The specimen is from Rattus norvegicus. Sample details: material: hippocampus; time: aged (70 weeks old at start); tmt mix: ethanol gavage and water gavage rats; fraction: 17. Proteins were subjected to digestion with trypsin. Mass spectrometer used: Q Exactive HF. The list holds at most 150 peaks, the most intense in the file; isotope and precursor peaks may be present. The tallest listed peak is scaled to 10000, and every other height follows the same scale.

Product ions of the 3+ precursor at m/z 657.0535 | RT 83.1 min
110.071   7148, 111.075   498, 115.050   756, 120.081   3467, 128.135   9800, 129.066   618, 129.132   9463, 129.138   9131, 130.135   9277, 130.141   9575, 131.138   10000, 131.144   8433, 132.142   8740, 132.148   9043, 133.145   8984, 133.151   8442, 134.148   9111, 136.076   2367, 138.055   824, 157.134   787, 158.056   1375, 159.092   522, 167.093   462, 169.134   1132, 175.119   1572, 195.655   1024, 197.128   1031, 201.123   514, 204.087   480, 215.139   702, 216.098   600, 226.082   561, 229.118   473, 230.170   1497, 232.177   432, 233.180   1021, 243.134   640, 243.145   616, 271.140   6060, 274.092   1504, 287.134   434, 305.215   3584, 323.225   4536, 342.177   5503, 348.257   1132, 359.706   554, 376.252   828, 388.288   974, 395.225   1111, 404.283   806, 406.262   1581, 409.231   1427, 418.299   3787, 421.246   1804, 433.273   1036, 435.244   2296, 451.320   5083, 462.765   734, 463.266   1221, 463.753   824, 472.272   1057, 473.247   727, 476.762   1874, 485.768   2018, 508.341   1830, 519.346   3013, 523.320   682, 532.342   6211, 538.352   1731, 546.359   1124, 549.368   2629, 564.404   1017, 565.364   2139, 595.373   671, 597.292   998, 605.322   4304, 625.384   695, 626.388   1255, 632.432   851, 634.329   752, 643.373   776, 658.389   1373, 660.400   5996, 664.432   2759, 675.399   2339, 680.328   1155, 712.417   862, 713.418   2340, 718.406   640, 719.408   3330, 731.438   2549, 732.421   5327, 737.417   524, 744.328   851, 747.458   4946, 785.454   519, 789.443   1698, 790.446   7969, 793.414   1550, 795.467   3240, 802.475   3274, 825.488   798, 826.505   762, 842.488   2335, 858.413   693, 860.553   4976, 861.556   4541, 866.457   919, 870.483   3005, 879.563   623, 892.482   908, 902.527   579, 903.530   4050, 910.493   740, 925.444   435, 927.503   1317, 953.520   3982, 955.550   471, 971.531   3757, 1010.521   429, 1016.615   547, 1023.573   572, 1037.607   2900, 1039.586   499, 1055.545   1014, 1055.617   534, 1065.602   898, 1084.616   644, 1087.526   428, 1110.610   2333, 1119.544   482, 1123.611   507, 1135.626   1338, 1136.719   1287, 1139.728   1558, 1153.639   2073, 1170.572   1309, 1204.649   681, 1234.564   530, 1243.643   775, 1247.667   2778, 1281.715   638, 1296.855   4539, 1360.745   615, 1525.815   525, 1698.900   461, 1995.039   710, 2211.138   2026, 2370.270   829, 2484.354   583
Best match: (+304.21)-DANIALLELSSSK(+304.21)
ID confidence: good
PTMs: a TMTpro tag on the N-terminus and a TMTpro tag on K13; Precursor error: -0.1 ppm; Source protein: ELKS/Rab6-interacting/CAST family member 1 (Erc1, Q811U3); Protein's organism: Rattus norvegicus; Measured neutral mass: 1968.139 Da; Residues the ladder does not order: D1-N3, L7-L9
Assignments: 451.32 -> y1+ +K(+304.21), 538.35 -> y2+ +S, 625.38 -> y3+ +S, 712.42 -> y4+ +S, 605.32 -> b3+ +(+304.21)-DAN, 718.41 -> b4+ +I, 789.44 -> b5+ +A, 902.53 -> b6+ +L, 305.22 -> intact tag, 128.14 -> reporter ion, 129.13 -> reporter ion, 129.14 -> reporter ion, 130.14 -> reporter ion, 130.14 -> reporter ion, 131.14 -> reporter ion, 131.14 -> reporter ion, 132.14 -> reporter ion, 132.15 -> reporter ion, 133.15 -> reporter ion, 133.15 -> reporter ion, 134.15 -> reporter ion